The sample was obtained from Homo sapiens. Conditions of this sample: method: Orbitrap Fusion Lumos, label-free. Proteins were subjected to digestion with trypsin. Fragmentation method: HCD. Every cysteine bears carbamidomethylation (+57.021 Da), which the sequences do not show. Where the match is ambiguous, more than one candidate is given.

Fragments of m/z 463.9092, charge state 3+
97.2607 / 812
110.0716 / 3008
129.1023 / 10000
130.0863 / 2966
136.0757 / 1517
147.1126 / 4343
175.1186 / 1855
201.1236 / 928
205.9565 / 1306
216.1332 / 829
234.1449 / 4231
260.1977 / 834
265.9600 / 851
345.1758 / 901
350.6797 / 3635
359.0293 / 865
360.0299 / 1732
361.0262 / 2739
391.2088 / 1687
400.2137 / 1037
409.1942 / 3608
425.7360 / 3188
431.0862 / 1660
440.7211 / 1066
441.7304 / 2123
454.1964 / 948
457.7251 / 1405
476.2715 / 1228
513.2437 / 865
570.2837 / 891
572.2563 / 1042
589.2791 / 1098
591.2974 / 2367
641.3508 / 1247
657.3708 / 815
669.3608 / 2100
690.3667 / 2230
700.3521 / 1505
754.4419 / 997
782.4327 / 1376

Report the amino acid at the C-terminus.
Lysine (K).

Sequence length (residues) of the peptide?
It contains 11 residues.

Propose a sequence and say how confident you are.
HRDYKVDLESK
Chance of being right: 99%

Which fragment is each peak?
y1+ = 147.1126, y2+ = 234.1449, y4+ = 476.2715, y5+ = 591.2974, y6+ = 690.3667, b3+ = 409.1942, b4+ = 572.2563, b5+ = 700.3521, b5++ = 350.6797, b6++ = 400.2137, b7++ = 457.7251, y1-H2O+ = 129.1023, y1-NH3+ = 130.0863, y2-H2O+ = 216.1332, y3-H2O+ = 345.1758, b6-H2O++ = 391.2088, imm(H) = 110.0716, imm(Y) = 136.0757

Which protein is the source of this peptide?
Zinc finger matrin-type protein 2 (ZMAT2, Q96NC0), residues 51 to 61.

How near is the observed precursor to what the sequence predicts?
Referenced to the computed m/z of 463.9089, the error is +0.7 ppm.

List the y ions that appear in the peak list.
y1, y2, y4, y5 and y6.

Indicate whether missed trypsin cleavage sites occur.
2 (after R2 and K5).